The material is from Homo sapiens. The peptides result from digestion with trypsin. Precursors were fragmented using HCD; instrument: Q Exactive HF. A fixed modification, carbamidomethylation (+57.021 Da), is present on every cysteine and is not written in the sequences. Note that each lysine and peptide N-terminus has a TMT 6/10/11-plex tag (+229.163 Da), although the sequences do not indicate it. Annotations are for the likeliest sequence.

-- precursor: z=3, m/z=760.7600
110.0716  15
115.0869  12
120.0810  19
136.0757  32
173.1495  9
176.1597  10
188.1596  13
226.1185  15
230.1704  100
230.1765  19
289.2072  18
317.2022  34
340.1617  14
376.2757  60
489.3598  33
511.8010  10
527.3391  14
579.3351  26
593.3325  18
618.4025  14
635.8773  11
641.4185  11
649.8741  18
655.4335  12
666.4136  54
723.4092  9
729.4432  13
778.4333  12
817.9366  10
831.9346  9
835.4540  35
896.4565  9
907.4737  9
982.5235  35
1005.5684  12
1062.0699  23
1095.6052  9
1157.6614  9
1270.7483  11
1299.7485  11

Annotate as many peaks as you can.
376.2757 y1 | 489.3598 y2 | 618.4025 y3 | 778.4333 y4 | 835.4540 y5 | 982.5235 y6 | 1095.6052 y7 | 317.2022 b1 | 527.3391 b3 | 511.8010 b7 2+ | 593.3325 b8 2+ | 649.8741 b9 2+ | 723.4092 b10 2+ | 831.9346 b12 2+ | 896.4565 b13 2+ | 666.4136 b4-NH3 | 1005.5684 b7-NH3 | 289.2072 a1 | 226.1185 PQ internal | 340.1617 PQN internal | 120.0810 imm F | 136.0757 imm Y | 230.1704 intact tag

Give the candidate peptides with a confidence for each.
SPLRPQNYLFGCELK
Certainty: 99%

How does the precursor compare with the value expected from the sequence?
Expected m/z 760.7573; deviation +3.5 ppm.

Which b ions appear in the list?
b1, b3, b7, b8, b9, b10, b12 and b13.

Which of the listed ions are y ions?
y1, y2, y3, y4, y5, y6 and y7.